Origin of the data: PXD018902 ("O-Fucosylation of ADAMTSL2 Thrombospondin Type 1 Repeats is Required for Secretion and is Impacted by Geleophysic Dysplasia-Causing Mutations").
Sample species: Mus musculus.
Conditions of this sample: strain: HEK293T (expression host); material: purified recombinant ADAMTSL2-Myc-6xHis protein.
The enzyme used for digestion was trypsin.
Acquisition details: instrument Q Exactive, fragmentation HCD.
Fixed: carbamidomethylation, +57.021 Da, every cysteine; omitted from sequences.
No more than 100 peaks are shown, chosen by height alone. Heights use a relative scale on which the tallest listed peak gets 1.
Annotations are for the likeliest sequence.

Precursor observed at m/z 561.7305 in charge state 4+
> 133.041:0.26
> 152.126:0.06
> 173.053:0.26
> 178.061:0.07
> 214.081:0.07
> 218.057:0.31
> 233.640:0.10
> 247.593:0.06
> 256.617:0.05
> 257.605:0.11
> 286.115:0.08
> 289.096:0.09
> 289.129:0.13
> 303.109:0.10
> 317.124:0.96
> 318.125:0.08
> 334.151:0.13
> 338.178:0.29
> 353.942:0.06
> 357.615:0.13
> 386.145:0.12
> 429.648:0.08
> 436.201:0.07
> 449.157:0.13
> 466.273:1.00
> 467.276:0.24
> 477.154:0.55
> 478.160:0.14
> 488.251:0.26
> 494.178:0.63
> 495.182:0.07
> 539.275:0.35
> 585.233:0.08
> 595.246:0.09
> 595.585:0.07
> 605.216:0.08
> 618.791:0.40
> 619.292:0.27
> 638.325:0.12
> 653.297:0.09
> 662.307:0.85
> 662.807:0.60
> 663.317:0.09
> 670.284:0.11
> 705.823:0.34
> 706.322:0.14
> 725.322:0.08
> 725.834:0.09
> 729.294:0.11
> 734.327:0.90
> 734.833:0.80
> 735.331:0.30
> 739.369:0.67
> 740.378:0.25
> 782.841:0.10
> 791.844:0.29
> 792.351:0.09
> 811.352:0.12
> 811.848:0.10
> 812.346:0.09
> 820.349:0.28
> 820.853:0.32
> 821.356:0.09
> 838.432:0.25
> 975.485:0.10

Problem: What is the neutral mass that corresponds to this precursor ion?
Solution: 2242.893 Da, obtained as 4 × (m/z − 1.00728).

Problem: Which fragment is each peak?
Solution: 466.273 y3+; 233.640 y3++; 638.325 y5+; 739.369 y6+; 838.432 y7+; 975.485 y8+; 488.251 y8++; 618.791 y10++; 662.307 y11++; 705.823 y12++; 734.327 y13++; 791.844 y14++; 820.349 y15++; 218.057 b2+; 317.124 b3+; 477.154 b4+; 605.216 b5+; 653.297 y11-H2O++; 725.322 y13-H2O++; 782.841 y14-H2O++; 811.352 y15-H2O++; 133.041 a1+; 289.129 a3+; 449.157 a4+; 173.053 int GD; 289.096 int CQ; 338.178 int THV; 318.125 b3+ 13C; 467.276 y3+ 13C; 478.160 b4+ 13C; 619.292 y10++ 13C; 662.807 y11++ 13C; 706.322 y12++ 13C; 734.833 y13++ 13C; 735.331 y13++ 13C2; 740.378 y6+ 13C; 792.351 y14++ 13C; 811.848 y15-H2O++ 13C; 812.346 y15-H2O++ 13C2; 820.853 y15++ 13C; 821.356 y15++ 13C2

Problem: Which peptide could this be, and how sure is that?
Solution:
1) CGVCQGDGSSCTHVTGN(deam)YRK (99%)

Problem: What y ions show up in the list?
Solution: y3, y5, y6, y7, y8, y10, y11, y12, y13, y14 and y15.